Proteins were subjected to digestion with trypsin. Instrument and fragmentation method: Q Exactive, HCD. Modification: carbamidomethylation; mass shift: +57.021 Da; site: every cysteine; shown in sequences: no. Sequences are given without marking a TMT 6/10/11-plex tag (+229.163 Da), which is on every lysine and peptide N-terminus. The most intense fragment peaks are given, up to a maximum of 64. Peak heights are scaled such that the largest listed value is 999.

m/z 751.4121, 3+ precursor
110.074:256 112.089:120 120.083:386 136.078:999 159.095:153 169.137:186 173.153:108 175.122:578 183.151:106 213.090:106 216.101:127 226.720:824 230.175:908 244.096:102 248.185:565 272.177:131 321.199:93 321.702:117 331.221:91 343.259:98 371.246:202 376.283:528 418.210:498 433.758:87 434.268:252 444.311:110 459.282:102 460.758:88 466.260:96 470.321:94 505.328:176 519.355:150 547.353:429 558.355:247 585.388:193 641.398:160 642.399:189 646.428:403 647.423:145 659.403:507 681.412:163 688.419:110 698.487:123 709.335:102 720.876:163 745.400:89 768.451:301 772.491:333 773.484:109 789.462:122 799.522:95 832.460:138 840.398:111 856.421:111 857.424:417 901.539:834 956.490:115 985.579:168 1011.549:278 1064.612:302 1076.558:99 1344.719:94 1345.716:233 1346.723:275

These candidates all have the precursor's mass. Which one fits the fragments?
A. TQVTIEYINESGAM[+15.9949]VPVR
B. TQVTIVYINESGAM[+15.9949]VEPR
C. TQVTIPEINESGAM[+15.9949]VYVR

A, namely TQVTIEYINESGAM[+15.9949]VPVR. b and y ions with a match: 12 for A, 7 for B and 6 for C.

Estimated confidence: high, 99%
Peaks accounted for:
175.122 y1
371.246 y3
470.321 y4
745.400 y7
832.460 y8
331.221 b1
459.282 b2
558.355 b3
659.403 b4
772.491 b5
901.539 b6
1064.612 b7
681.412 y7-CH4SO
768.451 y8-CH4SO
1011.549 y10-CH4SO
641.398 b4-H2O
216.101 internal-SGA
112.089 Imm-R-NH3
136.078 Imm-Y
230.175 tag ion
773.484 b5 13C